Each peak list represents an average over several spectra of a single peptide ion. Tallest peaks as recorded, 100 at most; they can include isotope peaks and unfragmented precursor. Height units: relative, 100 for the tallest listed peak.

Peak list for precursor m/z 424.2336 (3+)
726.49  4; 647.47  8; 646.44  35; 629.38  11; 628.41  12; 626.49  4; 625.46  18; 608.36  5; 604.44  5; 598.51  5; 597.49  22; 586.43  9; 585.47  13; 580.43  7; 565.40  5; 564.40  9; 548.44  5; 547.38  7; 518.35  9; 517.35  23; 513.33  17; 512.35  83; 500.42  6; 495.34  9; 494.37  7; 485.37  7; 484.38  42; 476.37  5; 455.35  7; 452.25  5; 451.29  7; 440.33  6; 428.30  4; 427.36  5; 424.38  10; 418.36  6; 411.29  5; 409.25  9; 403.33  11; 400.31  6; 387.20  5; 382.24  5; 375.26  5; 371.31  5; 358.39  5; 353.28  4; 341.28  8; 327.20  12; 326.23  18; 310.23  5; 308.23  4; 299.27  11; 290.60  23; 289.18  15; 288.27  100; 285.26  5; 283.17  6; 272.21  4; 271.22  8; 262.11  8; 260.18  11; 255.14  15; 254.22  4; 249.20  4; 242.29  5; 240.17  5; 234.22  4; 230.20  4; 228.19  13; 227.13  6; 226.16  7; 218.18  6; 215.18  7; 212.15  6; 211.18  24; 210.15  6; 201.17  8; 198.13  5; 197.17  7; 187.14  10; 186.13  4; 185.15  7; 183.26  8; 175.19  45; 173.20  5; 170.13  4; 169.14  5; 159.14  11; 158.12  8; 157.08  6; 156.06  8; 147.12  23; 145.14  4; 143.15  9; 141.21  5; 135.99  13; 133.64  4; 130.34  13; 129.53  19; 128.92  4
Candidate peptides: {"ARINGLENDIR": 0.99}
Chemical formula: C52H91N19O18
Monoisotopic mass: 1269.6789 Da
Share of listed intensity explained: 39%
Bond coverage: 9 of 10
Stretches of unproven order: A1-R2
Labelled peaks: 175.19 (y1) | 288.27 (y2) | 403.33 (y3) | 517.35 (y4) | 646.44 (y5) | 228.19 (b2) | 341.28 (b3) | 455.35 (b4) | 512.35 (b5) | 625.46 (b6) | 271.22 (y2-17) | 628.41 (y5-18) | 211.18 (b2-17) | 513.33 (b5+i) | 518.35 (y4+i) | 626.49 (b6+i) | 647.47 (y5+i)

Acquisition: Origin (species): Zea mays. Fragmentation type: HCD. Fragments were measured at unit resolution, so match them within 0.5 m/z.